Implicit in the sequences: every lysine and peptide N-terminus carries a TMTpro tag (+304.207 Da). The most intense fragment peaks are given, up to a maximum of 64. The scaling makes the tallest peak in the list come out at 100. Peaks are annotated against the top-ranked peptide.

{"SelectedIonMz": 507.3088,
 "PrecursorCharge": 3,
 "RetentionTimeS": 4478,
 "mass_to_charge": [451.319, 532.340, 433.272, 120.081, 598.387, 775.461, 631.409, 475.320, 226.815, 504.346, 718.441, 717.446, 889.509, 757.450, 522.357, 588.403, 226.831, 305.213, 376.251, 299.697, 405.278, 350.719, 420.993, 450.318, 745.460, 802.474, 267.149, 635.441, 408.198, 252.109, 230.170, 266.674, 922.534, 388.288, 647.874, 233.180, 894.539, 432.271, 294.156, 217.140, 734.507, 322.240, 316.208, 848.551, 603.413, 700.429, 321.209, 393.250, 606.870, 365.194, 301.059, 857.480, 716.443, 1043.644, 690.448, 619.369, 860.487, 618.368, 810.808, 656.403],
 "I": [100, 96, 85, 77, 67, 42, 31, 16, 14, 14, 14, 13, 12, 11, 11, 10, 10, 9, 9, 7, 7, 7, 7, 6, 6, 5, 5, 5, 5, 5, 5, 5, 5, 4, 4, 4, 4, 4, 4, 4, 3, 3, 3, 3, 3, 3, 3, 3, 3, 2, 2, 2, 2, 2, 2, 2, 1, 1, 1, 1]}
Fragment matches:
  451.319 y_1
  598.387 y_2
  299.697 y_2 2+
  745.460 y_3
  802.474 y_4
  889.509 y_5
  433.272 b_1
  532.340 b_2
  631.409 b_3
  718.441 b_4
  775.461 b_5
  922.534 b_6
  700.429 b_4-H2O
  757.450 b_5-H2O
  405.278 a_1
  504.346 a_2
  603.413 a_3
  690.448 a_4
  894.539 a_6
  120.081 F immonium
  305.213 whole tag
ID: QVVSGFFK
Estimated confidence: 0.99
Chemical formula: C60[13C]14H116N12[15N]4O17
Theoretical neutral mass: 1518.9055 Da
Share of listed intensity explained: 76%
Backbone bonds with an ion: 7 of 7
Precursor neutral mass: 1518.905 Da
Order not fixed by the main ion series: none
Likely interfering peptide: AVLEVAGVHNVLAK/4 at m/z 507.82, with b_2 475.320, y_2 522.357, b_3 588.403, y_3 635.441, b_4 717.446, y_4 734.507, y_5 848.551, b_8 1043.644

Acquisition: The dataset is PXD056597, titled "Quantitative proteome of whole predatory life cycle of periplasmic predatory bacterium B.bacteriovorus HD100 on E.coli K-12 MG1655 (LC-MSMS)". The sample originates from Bdellovibrio bacteriovorus HD100. Sample details: strain: HD100 and K-12 MG1655; material: cell pellet; genotype: wild type; medium: Ca/HEPES buffer. Proteolysis was carried out with trypsin. Measurements were performed with Orbitrap Fusion Lumos as the instrument.